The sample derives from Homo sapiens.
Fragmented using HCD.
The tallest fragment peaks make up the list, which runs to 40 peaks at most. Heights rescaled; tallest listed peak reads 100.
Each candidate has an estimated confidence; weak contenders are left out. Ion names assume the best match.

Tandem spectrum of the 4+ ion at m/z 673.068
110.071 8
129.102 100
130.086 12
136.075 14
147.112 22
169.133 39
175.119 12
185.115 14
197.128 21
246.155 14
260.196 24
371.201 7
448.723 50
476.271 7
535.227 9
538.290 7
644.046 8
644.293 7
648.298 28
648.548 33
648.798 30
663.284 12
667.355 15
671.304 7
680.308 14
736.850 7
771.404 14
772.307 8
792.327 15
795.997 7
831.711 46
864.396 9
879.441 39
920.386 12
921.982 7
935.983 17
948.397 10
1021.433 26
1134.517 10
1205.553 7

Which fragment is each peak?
{"831.71": "y21 3+", "169.13": "a2", "648.55": "y22 4+ 13C", "648.80": "y22 4+ 13C2", "648.30": "y22 4+", "1021.43": "y8", "197.13": "b2", "792.33": "y6", "680.31": "y17 3+", "246.16": "y2", "920.39": "y7", "175.12": "y1", "663.28": "y5", "1134.52": "y9", "535.23": "y4", "1205.55": "y10"}

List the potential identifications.
VPPNSRFDC[+57.0215]APDKAITQEQC[+57.0215]EAR (near certain)